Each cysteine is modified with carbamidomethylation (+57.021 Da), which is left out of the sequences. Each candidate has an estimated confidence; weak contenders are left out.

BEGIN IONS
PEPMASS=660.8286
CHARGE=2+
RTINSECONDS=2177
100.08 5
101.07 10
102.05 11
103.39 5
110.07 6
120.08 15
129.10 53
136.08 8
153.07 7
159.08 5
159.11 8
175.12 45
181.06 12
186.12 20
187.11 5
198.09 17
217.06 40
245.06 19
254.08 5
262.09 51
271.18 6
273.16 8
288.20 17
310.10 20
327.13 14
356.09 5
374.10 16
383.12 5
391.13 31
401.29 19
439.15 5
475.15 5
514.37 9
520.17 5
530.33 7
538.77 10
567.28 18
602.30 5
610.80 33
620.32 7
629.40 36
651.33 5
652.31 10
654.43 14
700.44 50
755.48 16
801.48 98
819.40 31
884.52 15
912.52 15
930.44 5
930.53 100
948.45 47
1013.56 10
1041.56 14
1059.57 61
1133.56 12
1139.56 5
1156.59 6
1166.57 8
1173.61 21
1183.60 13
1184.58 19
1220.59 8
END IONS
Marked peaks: 175.12 y1+, 288.20 y2+, 401.29 y3+, 514.37 y4+, 629.40 y5+, 700.44 y6+, 801.48 y7+, 930.53 y8+, 1059.57 y9+, 1173.61 y10+, 262.09 b2+, 391.13 b3+, 520.17 b4+, 271.18 y2-NH3+, 912.52 y8-H2O+, 1041.56 y9-H2O+, 1156.59 y10-NH3+, 198.09 b2-CH4SO+, 245.06 b2-NH3+, 327.13 b3-CH4SO+, 374.10 b3-NH3+, 652.31 prec-NH3++, 102.05 Imm-E
Best match: M(ox)NEETAS(fo)LLLR
Reliability: 0.90
Chemical formula: C54H93N15O21S
Theoretical neutral mass: 1319.6391 Da
Mass error: +2.7 ppm
Bonds covered: 10 of 10
Order taken from the database: none

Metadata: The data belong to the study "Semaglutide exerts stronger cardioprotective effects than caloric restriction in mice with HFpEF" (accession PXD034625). The origin of the sample is Mus musculus. Conditions of this sample: material: blood plasma. The peptides come from proteins digested with trypsin. The data were collected using HCD fragmentation.